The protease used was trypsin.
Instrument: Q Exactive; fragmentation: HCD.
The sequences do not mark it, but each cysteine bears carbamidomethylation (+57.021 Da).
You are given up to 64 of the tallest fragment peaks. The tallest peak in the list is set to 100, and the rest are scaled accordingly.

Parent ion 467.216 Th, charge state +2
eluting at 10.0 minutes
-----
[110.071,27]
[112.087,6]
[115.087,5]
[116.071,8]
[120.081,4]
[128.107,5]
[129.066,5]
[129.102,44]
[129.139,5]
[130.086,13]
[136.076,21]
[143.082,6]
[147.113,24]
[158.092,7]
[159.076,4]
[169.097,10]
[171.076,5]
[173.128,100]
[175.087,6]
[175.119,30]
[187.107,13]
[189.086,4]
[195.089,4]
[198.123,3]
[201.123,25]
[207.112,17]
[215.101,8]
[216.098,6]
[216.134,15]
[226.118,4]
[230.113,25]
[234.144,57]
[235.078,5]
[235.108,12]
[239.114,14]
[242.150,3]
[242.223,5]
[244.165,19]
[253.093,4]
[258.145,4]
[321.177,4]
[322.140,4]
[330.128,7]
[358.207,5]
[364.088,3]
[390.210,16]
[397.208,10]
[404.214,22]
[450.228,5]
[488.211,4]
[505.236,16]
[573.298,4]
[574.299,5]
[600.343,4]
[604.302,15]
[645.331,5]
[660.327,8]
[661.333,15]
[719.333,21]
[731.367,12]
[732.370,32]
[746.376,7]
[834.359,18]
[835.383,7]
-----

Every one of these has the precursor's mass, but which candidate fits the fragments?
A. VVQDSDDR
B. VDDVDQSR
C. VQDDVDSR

Option B. Counting the matched b and y ions gives 2 for A, 8 for B and 2 for C.

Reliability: high
Peak labels:
175.119,y1
719.333,y6
834.359,y7
390.210,y3
505.236,y4
604.302,y5
187.107,a2
215.101,b2
158.092,y1-NH3
330.128,b3
112.087,imm R-NH3
488.211,y4-NH3